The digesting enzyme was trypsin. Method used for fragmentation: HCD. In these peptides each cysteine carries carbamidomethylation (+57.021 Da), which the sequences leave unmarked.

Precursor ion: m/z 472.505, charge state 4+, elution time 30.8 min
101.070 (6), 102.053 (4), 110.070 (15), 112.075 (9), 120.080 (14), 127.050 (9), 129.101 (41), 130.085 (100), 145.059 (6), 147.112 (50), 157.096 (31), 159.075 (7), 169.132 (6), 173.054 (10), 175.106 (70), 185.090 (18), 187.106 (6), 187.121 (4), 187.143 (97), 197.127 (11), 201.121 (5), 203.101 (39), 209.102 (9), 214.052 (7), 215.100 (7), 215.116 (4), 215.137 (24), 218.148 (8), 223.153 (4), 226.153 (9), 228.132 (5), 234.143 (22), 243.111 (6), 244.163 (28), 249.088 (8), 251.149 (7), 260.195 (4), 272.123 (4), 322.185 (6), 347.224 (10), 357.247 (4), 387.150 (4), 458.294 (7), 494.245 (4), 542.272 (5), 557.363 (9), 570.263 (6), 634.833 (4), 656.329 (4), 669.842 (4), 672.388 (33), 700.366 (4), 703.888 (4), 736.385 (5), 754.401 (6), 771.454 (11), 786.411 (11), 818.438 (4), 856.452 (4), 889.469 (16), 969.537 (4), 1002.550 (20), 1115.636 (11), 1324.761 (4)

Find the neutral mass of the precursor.
Mass (neutral) 1885.991 Da, computed as (m/z − 1.00728) × 4.

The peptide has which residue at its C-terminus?
Lysine, i.e. K.

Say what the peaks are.
130.085 y1-NH3; 187.143 internal TI-CO; 175.106 a2; 147.112 y1; 129.101 y1-H2O; 203.101 b2; 215.137 internal TI; 234.143 y2; 1002.550 y9; 185.090 b2-H2O; 889.469 y8; 110.070 H immonium; 197.127 internal TI-H2O; 1115.636 y10; 786.411 y14 2+; 347.224 y3; 209.102 internal AH; 249.088 internal TM[+15.9949]; 251.149 internal HL; 322.185 internal AHL; 201.121 internal LS; 223.153 internal HL-CO; 818.438 y7; 102.053 E immonium

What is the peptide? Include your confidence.
- TTITM[+15.9949]AHLLAAREDLSK (0.99)